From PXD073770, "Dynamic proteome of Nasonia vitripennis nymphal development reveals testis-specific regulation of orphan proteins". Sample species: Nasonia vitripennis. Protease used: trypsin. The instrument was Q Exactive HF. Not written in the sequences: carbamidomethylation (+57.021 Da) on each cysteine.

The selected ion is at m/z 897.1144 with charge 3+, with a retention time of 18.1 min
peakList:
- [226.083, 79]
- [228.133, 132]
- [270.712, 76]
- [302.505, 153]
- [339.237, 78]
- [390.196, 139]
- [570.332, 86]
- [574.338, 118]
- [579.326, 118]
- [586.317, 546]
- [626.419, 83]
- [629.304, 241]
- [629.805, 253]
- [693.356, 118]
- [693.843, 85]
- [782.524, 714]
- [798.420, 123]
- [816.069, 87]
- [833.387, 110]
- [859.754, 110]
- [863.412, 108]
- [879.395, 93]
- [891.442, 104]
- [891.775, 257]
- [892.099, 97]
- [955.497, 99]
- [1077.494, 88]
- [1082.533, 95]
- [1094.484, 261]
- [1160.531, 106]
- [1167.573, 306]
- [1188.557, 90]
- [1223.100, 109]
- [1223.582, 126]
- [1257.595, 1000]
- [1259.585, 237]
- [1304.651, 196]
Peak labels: y3 +NEK (390.196); y5 +PV (586.317); y12 (1257.595); y12++ (629.304); y13++ +K (693.356); y15++ +PI (798.420); y23++ (1167.573); b2 +LN (228.133); b11 (1094.484); y24-NH3++ (1223.100); parent-NH3+++ (891.442); int(PIK) (339.237); y12++ iso1 (629.805); parent-NH3+++ iso1 (891.775)
Assignment: LNQGNGNAHSTPIKPSSGSQQPVNEK
ID confidence: fairly high
Monoisotopic mass: 2688.3216 Da
Precursor mass error: -0.1 ppm
Intensity explained: 54%
Backbone bonds with an ion: 7 of 25
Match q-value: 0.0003
Source protein: Uncharacterized protein (A0A7M7J570)
Protein positions: 297-322
Measured neutral mass: 2688.321 Da
Stretches of unproven order: L1-N2, G4-T11, P12-I13, P15-Q21, P22-V23, N24-K26